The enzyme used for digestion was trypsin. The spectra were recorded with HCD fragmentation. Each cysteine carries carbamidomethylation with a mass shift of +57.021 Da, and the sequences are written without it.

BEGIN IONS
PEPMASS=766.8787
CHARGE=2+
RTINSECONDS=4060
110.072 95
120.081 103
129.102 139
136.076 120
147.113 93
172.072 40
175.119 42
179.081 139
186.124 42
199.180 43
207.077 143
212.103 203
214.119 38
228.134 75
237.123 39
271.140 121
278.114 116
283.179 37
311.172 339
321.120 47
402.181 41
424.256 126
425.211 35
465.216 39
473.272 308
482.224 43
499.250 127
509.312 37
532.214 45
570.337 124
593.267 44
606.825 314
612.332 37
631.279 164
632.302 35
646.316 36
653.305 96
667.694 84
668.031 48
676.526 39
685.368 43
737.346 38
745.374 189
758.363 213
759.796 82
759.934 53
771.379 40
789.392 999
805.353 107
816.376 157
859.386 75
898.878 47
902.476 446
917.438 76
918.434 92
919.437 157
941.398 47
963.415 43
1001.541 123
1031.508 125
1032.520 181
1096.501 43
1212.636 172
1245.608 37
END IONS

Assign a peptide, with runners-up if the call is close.
(carb)-YNPNVLPVQCTGK
Match confidence: 99%

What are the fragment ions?
129.10 -> y(1)-H2O, 136.08 -> immonium Y, 147.11 -> y(1), 179.08 -> a(1), 186.12 -> y(2)-H2O, 207.08 -> b(1), 212.10 -> internal NP, 214.12 -> internal NV, 228.13 -> internal VQ, 311.17 -> internal PNV, 321.12 -> b(2), 424.26 -> internal PNVL, 465.22 -> y(4), 532.21 -> b(4), 593.27 -> y(5), 606.83 -> y(11)^2, 631.28 -> b(5), 758.36 -> precursor-NH3^2, 771.38 -> y(7)-H2O, 789.39 -> y(7), 902.48 -> y(8), 1001.54 -> y(9), 1212.64 -> y(11)

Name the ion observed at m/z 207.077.
The ion at m/z 207.077 is b(1), corresponding to the first residue (Y), charge 1+.

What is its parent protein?
Sodium/potassium-transporting ATPase subunit beta-1 (ATP1B1, P05026), residues 204 to 216.